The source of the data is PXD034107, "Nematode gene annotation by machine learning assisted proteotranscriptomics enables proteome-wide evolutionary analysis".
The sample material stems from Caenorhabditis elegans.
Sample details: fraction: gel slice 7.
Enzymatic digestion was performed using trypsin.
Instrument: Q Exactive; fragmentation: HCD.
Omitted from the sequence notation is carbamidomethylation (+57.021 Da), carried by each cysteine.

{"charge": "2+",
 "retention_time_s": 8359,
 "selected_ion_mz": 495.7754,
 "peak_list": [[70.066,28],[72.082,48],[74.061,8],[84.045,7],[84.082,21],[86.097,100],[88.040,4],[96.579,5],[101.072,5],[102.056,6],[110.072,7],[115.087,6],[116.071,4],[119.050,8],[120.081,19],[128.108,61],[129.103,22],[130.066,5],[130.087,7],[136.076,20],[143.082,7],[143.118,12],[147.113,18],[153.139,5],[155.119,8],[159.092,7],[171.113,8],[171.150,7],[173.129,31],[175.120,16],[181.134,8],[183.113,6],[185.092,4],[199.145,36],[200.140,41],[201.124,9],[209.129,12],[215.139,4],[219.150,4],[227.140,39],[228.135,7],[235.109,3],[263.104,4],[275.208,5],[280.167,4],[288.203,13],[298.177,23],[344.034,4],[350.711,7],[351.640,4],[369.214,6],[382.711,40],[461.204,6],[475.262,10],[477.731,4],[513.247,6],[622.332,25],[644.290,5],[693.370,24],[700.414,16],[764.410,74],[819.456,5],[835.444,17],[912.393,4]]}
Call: [Acetyl]-LAAAFNVSR
Assignment confidence: medium
Peak annotations:
72.082 → Imm-V
86.097 → Imm-L/I
115.087 → int AA-CO
120.081 → Imm-F
128.108 → a1
143.082 → int AA
175.120 → y1
199.145 → a2
209.129 → b2-H2O
227.140 → b2
280.167 → b3-H2O
298.177 → b3
369.214 → b4
382.711 → y7++
475.262 → y4
622.332 → y5
693.370 → y6
764.410 → y7
835.444 → y8